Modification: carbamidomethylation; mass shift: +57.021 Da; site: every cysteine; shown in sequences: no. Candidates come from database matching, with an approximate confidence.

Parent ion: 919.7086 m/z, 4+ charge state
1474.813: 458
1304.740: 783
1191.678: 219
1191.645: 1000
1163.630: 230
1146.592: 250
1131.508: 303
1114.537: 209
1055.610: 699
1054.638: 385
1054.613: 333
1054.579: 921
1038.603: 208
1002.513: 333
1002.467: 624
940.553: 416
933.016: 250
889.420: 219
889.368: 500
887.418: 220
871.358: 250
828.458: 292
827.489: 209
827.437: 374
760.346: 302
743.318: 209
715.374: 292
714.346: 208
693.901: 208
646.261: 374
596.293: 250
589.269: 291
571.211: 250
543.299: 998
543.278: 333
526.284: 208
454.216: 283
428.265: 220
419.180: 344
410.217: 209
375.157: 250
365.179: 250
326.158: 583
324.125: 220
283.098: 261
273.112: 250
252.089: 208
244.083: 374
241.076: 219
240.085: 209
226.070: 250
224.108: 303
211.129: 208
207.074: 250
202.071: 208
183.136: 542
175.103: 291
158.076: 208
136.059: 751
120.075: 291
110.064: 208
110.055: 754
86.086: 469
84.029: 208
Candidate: RSALDGNLLNHLVAFENYPLDQELENGSM[Oxidation]EDR
Estimated confidence: 60%
Observed mass: 3674.805 Da
Explained peaks:
428.265: b4
543.299: b5
714.346: b7
827.437: b8
889.368: y8-CH4SO
1054.579: b10
1163.630: a11
1191.645: b11
1304.740: b12
1474.813: b14

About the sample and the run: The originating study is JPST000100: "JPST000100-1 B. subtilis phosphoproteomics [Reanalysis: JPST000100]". Source species: Bacillus subtilis. Sample conditions: extract: phosphopeptide enrichment. The proteins underwent trypsin digestion. Instrument of acquisition: TripleTOF 5600.